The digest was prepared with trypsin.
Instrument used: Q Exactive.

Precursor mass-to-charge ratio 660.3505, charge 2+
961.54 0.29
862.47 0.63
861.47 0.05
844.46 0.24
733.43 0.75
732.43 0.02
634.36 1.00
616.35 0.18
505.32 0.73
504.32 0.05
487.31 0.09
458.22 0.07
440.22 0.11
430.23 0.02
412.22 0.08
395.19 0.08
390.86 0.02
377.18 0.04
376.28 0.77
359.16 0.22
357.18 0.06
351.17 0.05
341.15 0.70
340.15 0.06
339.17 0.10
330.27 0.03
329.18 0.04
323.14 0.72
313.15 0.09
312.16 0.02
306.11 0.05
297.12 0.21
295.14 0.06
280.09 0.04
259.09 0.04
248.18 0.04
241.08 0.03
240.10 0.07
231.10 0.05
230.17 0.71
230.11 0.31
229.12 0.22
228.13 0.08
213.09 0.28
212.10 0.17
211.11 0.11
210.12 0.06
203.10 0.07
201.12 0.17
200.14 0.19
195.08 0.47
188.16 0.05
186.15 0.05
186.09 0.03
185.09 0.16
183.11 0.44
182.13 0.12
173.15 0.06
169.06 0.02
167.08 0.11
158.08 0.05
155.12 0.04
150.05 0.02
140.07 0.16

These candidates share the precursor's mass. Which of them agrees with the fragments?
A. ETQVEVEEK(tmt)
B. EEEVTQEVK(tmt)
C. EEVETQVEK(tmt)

Candidate A. The b and y ions that match come to 9 for A, 2 for B and 3 for C.

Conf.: almost certain, 99%
Fragment ions: {"y1": 376.28, "y2": 505.32, "y3": 634.36, "y4": 733.43, "y5": 862.47, "y6": 961.54, "b2": 231.10, "b3": 359.16, "b4": 458.22, "y2-H2O": 487.31, "y3-H2O": 616.35, "y5-H2O": 844.46, "b2-H2O": 213.09, "b3-H2O": 341.15, "b4-H2O": 440.22, "a2": 203.10, "a4": 430.23, "QV-CO internal": 200.14, "VE-CO internal": 201.12, "VE-H2O internal": 211.11, "TQ-H2O internal": 212.10, "QV internal": 228.13, "VE internal": 229.12, "TQ internal": 230.11, "EE-H2O internal": 241.08, "EE internal": 259.09, "TQV internal": 329.18, "QVE-H2O internal": 339.17, "QVE internal": 357.18, "whole tag": 230.17}